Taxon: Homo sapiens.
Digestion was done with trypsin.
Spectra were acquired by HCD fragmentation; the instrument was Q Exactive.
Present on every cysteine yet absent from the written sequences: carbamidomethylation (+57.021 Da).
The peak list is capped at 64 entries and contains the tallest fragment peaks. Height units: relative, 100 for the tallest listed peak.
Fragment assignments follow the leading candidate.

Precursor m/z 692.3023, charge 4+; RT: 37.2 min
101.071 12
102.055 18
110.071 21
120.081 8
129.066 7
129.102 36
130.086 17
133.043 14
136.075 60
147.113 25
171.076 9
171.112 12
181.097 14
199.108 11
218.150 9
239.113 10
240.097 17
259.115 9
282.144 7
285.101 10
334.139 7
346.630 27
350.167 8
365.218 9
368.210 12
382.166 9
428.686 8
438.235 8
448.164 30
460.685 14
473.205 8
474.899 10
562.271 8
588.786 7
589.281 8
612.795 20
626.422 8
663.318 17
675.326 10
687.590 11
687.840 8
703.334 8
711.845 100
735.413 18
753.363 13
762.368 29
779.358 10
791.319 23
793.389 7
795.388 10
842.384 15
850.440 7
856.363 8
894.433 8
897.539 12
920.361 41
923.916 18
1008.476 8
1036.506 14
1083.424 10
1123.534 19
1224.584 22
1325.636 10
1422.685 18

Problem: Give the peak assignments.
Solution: {"y13++": 711.845, "imm(Y)": 136.075, "b7+": 920.361, "y1-H2O+": 129.102, "b3+": 448.164, "y14++": 762.368, "b5++": 346.630, "y1+": 147.113, "b6+": 791.319, "y11+": 1224.584, "imm(H)": 110.071, "y11++": 612.795, "y10+": 1123.534, "y6+": 735.413, "imm(E)": 102.055, "y13+": 1422.685, "y16++": 923.916, "y1-NH3+": 130.086, "y12++": 663.318, "y15++": 842.384, "b7++": 460.685, "imm(C(cam))": 133.043, "internal TP-H2O": 181.097, "y9+": 1036.506, "y14-H2O++": 753.363, "internal TP-CO": 171.112, "y6++": 368.210, "internal TP": 199.108, "b8+": 1083.424, "b2+": 285.101, "y12+": 1325.636, "y13+++": 474.899, "y3+": 365.218, "y2+": 218.150, "y10++": 562.271, "y13-NH3++": 703.334, "imm(F)": 120.081, "internal PM[+15.9949]VE": 473.205, "b7-CH4SO+": 856.363, "y7+": 850.440, "internal DFA": 334.139}

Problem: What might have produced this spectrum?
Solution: M[+15.9949]HYPM[+15.9949]VEYCTPTTSGEDVRDFAK
Confidence: confident

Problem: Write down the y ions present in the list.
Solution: y1, y2, y3, y6, y7, y9, y10, y11, y12, y13, y14, y15 and y16.